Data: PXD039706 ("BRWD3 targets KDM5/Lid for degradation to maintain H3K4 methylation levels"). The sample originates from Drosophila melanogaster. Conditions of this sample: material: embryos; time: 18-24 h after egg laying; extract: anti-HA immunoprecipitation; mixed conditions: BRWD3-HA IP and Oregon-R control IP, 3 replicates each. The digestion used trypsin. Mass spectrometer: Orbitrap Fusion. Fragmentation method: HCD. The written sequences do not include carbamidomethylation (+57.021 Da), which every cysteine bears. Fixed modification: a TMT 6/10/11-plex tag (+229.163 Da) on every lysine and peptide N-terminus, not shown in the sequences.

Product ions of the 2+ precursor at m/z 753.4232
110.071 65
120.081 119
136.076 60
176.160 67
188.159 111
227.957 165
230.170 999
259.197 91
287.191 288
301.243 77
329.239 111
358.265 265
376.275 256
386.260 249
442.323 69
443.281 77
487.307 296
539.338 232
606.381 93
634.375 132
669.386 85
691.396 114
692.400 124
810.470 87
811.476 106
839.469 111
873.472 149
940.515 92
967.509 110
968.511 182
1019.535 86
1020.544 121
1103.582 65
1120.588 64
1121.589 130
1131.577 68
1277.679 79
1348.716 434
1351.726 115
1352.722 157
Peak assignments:
230.170	tag ion
487.307	b3
287.191	b1
358.265	a2
376.275	y1
386.260	b2
539.338	y2
634.375	b4
120.081	imm(F)
691.396	b5
967.509	b7
606.381	a4
259.197	a1
1019.535	y6
1120.588	y7
136.076	imm(Y)
Putative peptide: GVTFGFQ(deam)YK, firm, 98%
Mass error: -0.9 ppm | Backbone bonds with an ion: 7 of 8 | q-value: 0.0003 | Protein: Large ribosomal subunit protein uL6 (RpL9, P50882) | Organism: Drosophila melanogaster | Order taken from the database: F6-Q7